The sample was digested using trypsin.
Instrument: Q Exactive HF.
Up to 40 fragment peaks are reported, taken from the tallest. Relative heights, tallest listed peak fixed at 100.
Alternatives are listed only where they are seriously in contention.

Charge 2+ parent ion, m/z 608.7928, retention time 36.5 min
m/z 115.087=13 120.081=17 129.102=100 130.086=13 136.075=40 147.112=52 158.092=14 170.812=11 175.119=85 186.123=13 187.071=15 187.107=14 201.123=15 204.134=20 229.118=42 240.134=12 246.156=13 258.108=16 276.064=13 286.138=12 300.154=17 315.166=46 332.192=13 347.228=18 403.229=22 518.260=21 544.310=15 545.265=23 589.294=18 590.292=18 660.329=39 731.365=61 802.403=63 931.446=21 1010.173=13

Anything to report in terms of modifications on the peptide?
None to report.

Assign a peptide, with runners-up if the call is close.
ADVEAAAADANAK, 99%

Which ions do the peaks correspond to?
y1 at 147.112, y3 at 332.192, y4 at 403.229, y5 at 518.260, y6 at 589.294, y7 at 660.329, y8 at 731.365, y9 at 802.403, y10 at 931.446, b2 at 187.071, b3 at 286.138, y1-H2O at 129.102, y1-NH3 at 130.086, y2-NH3 at 201.123, y3-NH3 at 315.166, int VE at 229.118, int AAD at 258.108, int VEA at 300.154

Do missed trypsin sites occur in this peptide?
It has none.

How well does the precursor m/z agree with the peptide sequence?
Calc. m/z 608.7938, error -1.7 ppm.